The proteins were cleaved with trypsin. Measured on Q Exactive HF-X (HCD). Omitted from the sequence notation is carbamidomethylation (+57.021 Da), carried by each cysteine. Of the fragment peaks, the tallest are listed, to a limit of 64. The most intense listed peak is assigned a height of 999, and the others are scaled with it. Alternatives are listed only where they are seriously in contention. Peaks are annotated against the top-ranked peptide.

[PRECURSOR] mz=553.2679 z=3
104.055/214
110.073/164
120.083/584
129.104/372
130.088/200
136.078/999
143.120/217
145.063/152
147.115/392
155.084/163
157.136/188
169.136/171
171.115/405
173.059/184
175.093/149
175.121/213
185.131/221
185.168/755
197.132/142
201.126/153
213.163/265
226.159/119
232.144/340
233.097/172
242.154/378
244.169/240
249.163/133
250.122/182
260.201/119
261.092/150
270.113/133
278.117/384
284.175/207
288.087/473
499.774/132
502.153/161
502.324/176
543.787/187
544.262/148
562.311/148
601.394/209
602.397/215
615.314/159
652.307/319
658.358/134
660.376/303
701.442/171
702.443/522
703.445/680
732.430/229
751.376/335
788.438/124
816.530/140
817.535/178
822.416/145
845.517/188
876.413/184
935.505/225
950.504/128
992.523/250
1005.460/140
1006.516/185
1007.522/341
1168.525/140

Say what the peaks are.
{"147.115": "y1", "284.175": "y2", "544.262": "y4", "876.413": "y7", "1005.460": "y8", "1168.525": "y9", "213.163": "b2", "129.104": "y1-H2O", "130.088": "y1-NH3", "185.168": "a2", "104.055": "imm(M)", "110.073": "imm(H)", "120.083": "imm(F)", "136.078": "imm(Y)"}

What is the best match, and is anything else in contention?
VLYNYENFAMEHK
Confidence: 99%

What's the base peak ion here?
Assignment for m/z 136.078: imm(Y), i.e. the immonium ion of tyrosine.

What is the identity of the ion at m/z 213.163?
That peak, m/z 213.163, is b2: the first 2 residues (VL), charge 1+.

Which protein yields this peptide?
histidine kinase (CNY62_09750, A0A1D2KP12, Brochothrix thermosphacta), residues 448 to 460 (other genes whose proteins hold it: 1).